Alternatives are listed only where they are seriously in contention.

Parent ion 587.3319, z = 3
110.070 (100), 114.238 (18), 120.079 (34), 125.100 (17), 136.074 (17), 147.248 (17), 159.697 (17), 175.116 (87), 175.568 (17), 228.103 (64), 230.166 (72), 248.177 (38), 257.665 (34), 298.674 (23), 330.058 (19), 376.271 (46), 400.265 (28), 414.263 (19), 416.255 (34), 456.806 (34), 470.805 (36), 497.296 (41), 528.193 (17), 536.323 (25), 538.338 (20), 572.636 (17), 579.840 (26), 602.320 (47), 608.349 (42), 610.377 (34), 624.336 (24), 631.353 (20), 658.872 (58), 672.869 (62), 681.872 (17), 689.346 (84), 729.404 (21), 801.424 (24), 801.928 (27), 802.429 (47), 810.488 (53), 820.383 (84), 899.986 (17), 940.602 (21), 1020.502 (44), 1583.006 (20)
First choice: (+229.16)-QRLISLMSGELQR
Estimated probability: 99%
Modified residues: a TMT 6/10/11-plex tag on the N-terminus; Precursor error: -13.5 ppm; Intensity explained: 52%; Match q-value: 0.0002; Source protein: C2 domain-containing protein 5 (C2cd5, Q7TPS5); Position in protein: 193-205; Species: Mus musculus; Observed mass: 1758.974 Da; Order taken from the database: Q1-R2
Fragment assignments:
| m/z | ion |
|---|---|
| 175.116 | y1 |
| 689.346 | y6 |
| 820.383 | y7 |
| 230.166 | cleaved tag |
| 672.869 | b10++ |
| 810.488 | b5-NH3 |
| 602.320 | y5 |
| 1020.502 | y9 |
| 608.349 | b9++ |
| 497.296 | b2-NH3 |
| 470.805 | b6++ |
| 610.377 | b3-NH3 |
| 257.665 | b2++ |
| 416.255 | y3 |
| 579.840 | b8++ |
| 536.323 | b7++ |
| 729.404 | b11++ |
| 940.602 | b6 |
| 414.263 | b5++ |

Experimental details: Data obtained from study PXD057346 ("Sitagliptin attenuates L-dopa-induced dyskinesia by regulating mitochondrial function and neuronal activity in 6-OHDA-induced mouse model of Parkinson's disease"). The sample analysed here came from Mus musculus. Recorded for this sample: run type: fraction series; material: striatum; mixed conditions: vehicle + L-dopa and sitagliptin + L-dopa; fraction: fraction 05. Proteins were digested with trypsin. Instrument used: Orbitrap Exploris 240. Fragmentation used: HCD.